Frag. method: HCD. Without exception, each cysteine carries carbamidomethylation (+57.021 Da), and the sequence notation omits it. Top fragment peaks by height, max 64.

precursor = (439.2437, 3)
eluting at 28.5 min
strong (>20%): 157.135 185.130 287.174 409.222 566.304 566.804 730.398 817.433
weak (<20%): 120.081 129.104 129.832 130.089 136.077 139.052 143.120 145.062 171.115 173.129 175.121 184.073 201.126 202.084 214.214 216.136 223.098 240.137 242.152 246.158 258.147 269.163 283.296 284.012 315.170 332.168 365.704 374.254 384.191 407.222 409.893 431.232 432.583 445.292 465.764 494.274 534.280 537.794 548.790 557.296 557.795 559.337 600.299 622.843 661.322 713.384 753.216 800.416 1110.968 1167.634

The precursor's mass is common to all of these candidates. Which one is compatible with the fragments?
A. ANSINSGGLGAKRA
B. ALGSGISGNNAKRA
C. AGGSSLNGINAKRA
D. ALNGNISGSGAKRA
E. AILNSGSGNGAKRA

Select B (ALGSGISGNNAKRA). b and y ions that find a matching peak: 5 for A, 15 for B, 5 for C, 6 for D and 8 for E.

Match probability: 99%
Peak identities:
internal-LG-CO	143.120
internal-GS	145.062
a2+	157.135
internal-LG	171.115
internal-IS-CO	173.129
internal-GSG-H2O	184.073
b2+	185.130
internal-IS	201.126
internal-GSG	202.084
internal-LGS-H2O	240.137
b3+	242.152
y2+	246.158
internal-LGS	258.147
internal-LGSG	315.170
y7++	365.704
y3+	374.254
y8++	409.222
y4+	445.292
y9++	465.764
y10++	494.274
y11++	537.794
y12-H2O++	557.296
y12-H2O++ 13C	557.795
y5+	559.337
y12++	566.304
y12++ 13C	566.804
y13++	622.843
y7+	730.398
y8+	817.433